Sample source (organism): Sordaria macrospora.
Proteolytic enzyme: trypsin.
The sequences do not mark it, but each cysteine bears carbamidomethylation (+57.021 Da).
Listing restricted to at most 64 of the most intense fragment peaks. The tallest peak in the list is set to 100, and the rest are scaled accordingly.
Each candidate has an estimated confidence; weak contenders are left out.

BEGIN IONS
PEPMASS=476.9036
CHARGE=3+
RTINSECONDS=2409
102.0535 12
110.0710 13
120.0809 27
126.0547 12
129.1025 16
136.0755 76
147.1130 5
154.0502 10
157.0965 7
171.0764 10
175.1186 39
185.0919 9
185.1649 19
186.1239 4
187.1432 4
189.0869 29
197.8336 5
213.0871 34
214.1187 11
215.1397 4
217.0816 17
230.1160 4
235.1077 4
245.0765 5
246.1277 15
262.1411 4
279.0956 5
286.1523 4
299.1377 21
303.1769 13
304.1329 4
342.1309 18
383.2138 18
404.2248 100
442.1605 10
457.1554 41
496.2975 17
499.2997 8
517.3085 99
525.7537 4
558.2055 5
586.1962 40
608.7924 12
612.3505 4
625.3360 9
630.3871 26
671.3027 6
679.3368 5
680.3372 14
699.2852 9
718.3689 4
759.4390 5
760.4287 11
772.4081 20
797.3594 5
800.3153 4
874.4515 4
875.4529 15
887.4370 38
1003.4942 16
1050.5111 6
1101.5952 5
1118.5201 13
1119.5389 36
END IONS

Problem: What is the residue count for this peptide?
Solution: It has 13 residues.

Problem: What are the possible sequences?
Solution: GGVPDEDEIITQR
ID confidence: confident

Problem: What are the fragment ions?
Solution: [(175.12, "y1"), (303.18, "y2"), (404.22, "y3"), (517.31, "y4"), (630.39, "y5"), (759.44, "y6"), (874.45, "y7"), (1003.49, "y8"), (1118.52, "y9"), (214.12, "b3"), (286.15, "y2-NH3"), (499.30, "y4-H2O"), (186.12, "a3"), (342.13, "internal PDE"), (457.16, "internal PDED"), (586.20, "internal PDEDE"), (699.29, "internal PDEDEI"), (102.05, "Imm-E")]

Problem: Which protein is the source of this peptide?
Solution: Calpain catalytic domain-containing protein (SMACR_04079, A0A8S8ZMG9), residues 621 to 633.